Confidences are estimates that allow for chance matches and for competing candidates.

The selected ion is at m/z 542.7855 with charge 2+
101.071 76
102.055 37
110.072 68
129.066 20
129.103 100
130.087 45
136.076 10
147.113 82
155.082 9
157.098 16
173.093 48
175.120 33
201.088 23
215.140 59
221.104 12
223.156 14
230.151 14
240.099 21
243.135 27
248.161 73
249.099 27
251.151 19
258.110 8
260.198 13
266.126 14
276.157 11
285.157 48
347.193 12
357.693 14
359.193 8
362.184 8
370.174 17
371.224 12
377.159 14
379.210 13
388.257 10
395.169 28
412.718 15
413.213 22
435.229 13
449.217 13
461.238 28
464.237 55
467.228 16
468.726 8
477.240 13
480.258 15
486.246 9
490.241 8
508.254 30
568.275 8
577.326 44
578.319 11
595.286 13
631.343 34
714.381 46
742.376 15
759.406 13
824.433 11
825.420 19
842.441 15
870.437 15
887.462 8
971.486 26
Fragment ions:
| m/z | ion |
|---|---|
| 147.113 | y1 +K |
| 248.161 | y2 +T |
| 464.237 | y4 +SE |
| 577.326 | y5 +L |
| 714.381 | y6 +H |
| 357.693 | y6(2+) |
| 842.441 | y7 +Q |
| 971.486 | y8 +E |
| 486.246 | y8(2+) |
| 243.135 | b2 +IE |
| 508.254 | b4 +QH |
| 129.103 | y1-H2O |
| 130.087 | y1-NH3 |
| 230.151 | y2-H2O |
| 359.193 | y3-H2O |
| 824.433 | y7-H2O |
| 825.420 | y7-NH3 |
| 412.718 | y7-H2O(2+) |
| 413.213 | y7-NH3(2+) |
| 477.240 | y8-H2O(2+) |
| 490.241 | b4-H2O |
| 215.140 | a2 |
| 480.258 | a4 |
| 223.156 | internal-HL-CO |
| 240.099 | internal-EQ-H2O |
| 251.151 | internal-HL |
| 258.110 | internal-EQ |
| 266.126 | internal-QH |
| 377.159 | internal-EQH-H2O |
| 379.210 | internal-QHL |
| 395.169 | internal-EQH |
| 467.228 | internal-HLSE |
| 101.071 | imm(Q) |
| 102.055 | imm(E) |
| 110.072 | imm(H) |
Best hit: IEQHLSETK
Estimated confidence: 90%
Alternative assignments: IEQHISETK (5%)
Leucine and isoleucine cannot be told apart here.
Calculated monoisotopic mass: 1083.5560 Da; Error: +0.4 ppm; Precursor neutral mass: 1083.556 Da; Stretches of unproven order: S6-E7

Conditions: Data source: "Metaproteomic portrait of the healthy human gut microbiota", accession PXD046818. Sample conditions: organism: human gut metagenome; material: feces; clinical group: healthy. The protease here was trypsin. Spectra were recorded on orbitrap using HCD fragmentation.